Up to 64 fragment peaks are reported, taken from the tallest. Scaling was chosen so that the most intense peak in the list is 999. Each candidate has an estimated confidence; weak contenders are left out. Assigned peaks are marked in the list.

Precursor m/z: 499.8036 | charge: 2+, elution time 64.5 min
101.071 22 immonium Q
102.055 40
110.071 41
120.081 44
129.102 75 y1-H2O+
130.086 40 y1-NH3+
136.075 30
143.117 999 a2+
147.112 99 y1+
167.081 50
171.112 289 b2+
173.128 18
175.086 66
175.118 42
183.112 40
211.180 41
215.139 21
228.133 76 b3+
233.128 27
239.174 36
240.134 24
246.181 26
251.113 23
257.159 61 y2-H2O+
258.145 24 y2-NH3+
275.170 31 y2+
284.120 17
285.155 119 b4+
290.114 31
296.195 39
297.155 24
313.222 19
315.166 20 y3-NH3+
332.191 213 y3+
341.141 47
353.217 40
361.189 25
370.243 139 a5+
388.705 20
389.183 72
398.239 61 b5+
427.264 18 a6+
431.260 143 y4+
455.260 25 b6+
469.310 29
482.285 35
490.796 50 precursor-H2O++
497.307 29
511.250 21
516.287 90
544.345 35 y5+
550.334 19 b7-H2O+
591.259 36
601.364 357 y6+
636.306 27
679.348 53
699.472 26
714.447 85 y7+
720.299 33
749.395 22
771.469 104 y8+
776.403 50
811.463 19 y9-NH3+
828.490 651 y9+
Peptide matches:
1. GLGGLGLVGQK	secure
Mods: none | Molecular formula: C44H79N13O13 | Monoisotopic mass: 997.5920 Da | Mass error: +0.6 ppm | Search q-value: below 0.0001 | Source protein: protein-histidine N-methyltransferase (Mp_7g19620, A0AAF6C1H8) | Protein positions: 624-634 | Protein's organism: Marchantia polymorpha | Stretches of unproven order: G1-L2

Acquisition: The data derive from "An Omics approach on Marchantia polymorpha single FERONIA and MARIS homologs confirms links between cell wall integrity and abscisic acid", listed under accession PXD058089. Biological source: Marchantia polymorpha. Recorded for this sample: run type: fraction series; material: thallus with rhizoids; pooled conditions: Tak-1, Tak-2, Mpfer-1, Mpmri-1; extract: strong cation exchange fractionation; fraction: SCX fraction 8. Protein digestion was performed with trypsin. Fragmentation by HCD; spectra measured on Q Exactive Plus.